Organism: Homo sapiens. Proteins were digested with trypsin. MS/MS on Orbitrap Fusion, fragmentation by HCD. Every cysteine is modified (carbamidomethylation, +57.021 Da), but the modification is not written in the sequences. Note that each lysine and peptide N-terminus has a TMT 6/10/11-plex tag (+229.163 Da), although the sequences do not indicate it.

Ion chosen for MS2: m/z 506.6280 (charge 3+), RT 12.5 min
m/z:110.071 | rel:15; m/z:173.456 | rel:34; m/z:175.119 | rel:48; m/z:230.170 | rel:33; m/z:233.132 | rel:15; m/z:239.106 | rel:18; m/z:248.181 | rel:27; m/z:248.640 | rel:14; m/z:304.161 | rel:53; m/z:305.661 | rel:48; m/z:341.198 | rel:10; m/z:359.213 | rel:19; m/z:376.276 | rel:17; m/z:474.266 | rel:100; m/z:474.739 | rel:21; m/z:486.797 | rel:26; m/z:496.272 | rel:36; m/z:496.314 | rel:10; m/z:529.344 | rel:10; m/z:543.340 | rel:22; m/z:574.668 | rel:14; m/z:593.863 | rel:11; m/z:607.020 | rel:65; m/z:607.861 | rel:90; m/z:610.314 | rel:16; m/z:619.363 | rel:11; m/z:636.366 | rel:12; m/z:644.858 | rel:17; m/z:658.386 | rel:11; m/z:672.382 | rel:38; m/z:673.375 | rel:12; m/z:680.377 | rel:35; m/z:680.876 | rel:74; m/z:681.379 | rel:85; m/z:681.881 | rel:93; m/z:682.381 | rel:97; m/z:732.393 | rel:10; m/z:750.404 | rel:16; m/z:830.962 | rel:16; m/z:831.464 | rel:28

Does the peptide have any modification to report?
No.

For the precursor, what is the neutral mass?
With 1.00728 as the proton mass, (m/z − 1.00728) × 3 = 1516.862 Da.

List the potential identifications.
EQQKLEER (0.98)

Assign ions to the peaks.
y(1) (175.119) | whole tag (230.170) | y(2) (304.161) | b(1) (359.213) | b(4)(2+) (486.797) | b(5)(2+) (543.340) | b(6)(2+) (607.861) | b(7)(2+) (672.382)

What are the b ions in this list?
b1, b4, b5, b6 and b7.

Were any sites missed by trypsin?
After K4; 1 in total.